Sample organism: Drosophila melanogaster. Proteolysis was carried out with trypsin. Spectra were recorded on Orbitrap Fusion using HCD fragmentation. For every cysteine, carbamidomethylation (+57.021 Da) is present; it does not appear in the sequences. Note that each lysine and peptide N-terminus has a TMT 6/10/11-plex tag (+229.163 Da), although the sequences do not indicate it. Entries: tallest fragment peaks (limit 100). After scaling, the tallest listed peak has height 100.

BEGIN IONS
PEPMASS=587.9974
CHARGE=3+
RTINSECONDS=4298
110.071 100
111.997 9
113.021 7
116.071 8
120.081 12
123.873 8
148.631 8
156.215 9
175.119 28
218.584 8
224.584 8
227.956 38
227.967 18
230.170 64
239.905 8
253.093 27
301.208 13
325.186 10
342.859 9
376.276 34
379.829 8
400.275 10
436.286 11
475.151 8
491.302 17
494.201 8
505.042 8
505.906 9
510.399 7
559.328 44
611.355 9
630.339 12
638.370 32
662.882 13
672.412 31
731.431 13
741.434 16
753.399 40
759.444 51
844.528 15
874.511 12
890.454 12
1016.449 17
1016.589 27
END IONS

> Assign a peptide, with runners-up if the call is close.
LTDLSIHDFDK
Posterior probability: 99%
Other possibilities: none close

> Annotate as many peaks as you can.
376.276 y1
491.302 y2
638.370 y3
753.399 y4
890.454 y5
559.328 b3
672.412 b4
759.444 b5
741.434 b5-H2O
253.093 int(HD)
110.071 imm. H
120.081 imm. F
230.170 intact tag

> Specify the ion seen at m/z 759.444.
That peak, m/z 759.444, is b5: the first 5 residues (LTDLS), charge 1+.

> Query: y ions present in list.
y1, y2, y3, y4 and y5.

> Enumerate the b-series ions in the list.
b3, b4 and b5.